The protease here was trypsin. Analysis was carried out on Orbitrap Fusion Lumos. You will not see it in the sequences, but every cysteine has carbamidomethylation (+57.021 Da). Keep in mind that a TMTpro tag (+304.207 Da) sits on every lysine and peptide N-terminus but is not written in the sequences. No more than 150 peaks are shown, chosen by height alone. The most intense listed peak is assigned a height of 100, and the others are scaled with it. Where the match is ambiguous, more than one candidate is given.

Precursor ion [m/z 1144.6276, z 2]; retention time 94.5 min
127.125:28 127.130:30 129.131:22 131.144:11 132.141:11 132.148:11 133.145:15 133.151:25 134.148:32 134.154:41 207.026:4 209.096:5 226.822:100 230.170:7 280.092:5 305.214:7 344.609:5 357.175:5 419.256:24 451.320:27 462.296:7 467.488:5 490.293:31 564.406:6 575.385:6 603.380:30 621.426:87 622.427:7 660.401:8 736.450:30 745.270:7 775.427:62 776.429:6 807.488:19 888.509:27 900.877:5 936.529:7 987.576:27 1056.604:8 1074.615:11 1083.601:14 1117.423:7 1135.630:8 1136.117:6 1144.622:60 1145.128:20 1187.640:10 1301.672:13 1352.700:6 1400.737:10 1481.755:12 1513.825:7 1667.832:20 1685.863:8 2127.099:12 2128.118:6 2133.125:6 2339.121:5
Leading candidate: NAIGDIVSMFEAN(+0.98)GLK 0.99
Modified residues: deamidation on N13
Molecular formula: C89[13C]14H168N20[15N]4O31S
Precursor error: +1.2 ppm
Intensity explained: 82%
Bonds covered: 15 of 15
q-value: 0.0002
From protein: Nucleoside diphosphate kinase (ndk, Q6MGU4)
Residues: 18-33
Organism: Bdellovibrio bacteriovorus
Order not fixed by the main ion series: none
Ion assignments: 451.320 = y1+, 564.406 = y2+, 621.426 = y3+, 736.450 = y4+, 807.488 = y5+, 936.529 = y6+, 1083.601 = y7+, 1301.672 = y9+, 1400.737 = y10+, 1513.825 = y11+, 1685.863 = y13+, 419.256 = b1+, 490.293 = b2+, 603.380 = b3+, 660.401 = b4+, 775.427 = b5+, 888.509 = b6+, 987.576 = b7+, 1074.615 = b8+, 1481.755 = b11+, 1667.832 = b13+, 1056.604 = b8-H2O+, 1187.640 = b9-H2O+, 462.296 = a2+, 575.385 = a3+, 1135.630 = prec-H2O++, 1136.117 = prec-NH3++, 1144.622 = prec++, 357.175 = internal AIGD, 305.214 = whole tag, 127.125 = reporter ion, 127.130 = reporter ion, 129.131 = reporter ion, 131.144 = reporter ion, 132.141 = reporter ion, 132.148 = reporter ion, 133.145 = reporter ion, 133.151 = reporter ion, 134.148 = reporter ion, 134.154 = reporter ion, 622.427 = y3+ isotope, 776.429 = b5+ isotope, 1145.128 = prec++ isotope